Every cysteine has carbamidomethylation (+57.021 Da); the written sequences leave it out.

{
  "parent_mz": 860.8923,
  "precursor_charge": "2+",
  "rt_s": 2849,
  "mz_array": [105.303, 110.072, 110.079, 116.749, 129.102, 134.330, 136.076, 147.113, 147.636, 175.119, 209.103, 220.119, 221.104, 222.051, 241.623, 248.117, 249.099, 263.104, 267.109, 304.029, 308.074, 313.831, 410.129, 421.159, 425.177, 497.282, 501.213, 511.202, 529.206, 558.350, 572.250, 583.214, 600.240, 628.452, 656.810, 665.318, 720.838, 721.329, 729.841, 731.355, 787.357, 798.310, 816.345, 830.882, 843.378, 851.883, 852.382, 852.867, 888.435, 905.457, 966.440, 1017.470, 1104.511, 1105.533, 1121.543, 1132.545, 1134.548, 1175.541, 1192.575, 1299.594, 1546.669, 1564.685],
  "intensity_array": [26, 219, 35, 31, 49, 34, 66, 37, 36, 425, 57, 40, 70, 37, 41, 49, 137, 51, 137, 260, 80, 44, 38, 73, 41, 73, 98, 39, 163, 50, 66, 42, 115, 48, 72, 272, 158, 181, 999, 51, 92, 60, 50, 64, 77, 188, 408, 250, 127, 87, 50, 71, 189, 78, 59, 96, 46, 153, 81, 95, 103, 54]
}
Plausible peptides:
1) FDEHASESMENLRR (confident, 99%)
Calculated mass: 1719.7635 Da
Error: +3.8 ppm
Cleavages seen: 8 of 13
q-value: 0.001
From protein: MotA/TolQ/ExbB proton channel domain-containing protein (HCBAA847_1200, A0AAI8MNA7)
Species: Helicobacter cinaedi
Neutral mass: 1719.770 Da
Order not fixed by the main ion series: S6-E7, S8-E10, N11-R13
Ion assignments:
m/z 110.072: imm(H)
m/z 175.119: y1
m/z 209.103: int(HA)
m/z 249.099: int(EH-H2O)
m/z 263.104: b2
m/z 267.109: int(EH)
m/z 425.177: int(EHAS)
m/z 501.213: a4
m/z 511.202: b4-H2O
m/z 529.206: b4
m/z 558.350: y4
m/z 572.250: a5
m/z 600.240: b5
m/z 656.810: y11-NH3^2
m/z 665.318: y11^2
m/z 720.838: y12-H2O^2
m/z 721.329: y12-NH3^2
m/z 729.841: y12^2
m/z 787.357: y13^2
m/z 798.310: b7-H2O
m/z 851.883: prec-H2O^2
m/z 852.382: prec-NH3^2
m/z 888.435: y7-NH3
m/z 905.457: y7
m/z 1017.470: y8-NH3
m/z 1104.511: y9-NH3
m/z 1121.543: y9
m/z 1175.541: y10-NH3
m/z 1192.575: y10
m/z 1546.669: b13

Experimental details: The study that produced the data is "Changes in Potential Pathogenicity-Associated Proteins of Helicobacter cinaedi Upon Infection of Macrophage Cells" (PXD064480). Organism of origin: Helicobacter cinaedi CCUG 18818 = ATCC BAA-847. Experimental condition: strain: ATCC BAA-847. Cleavage enzyme: trypsin. Instrument used: Q Exactive HF.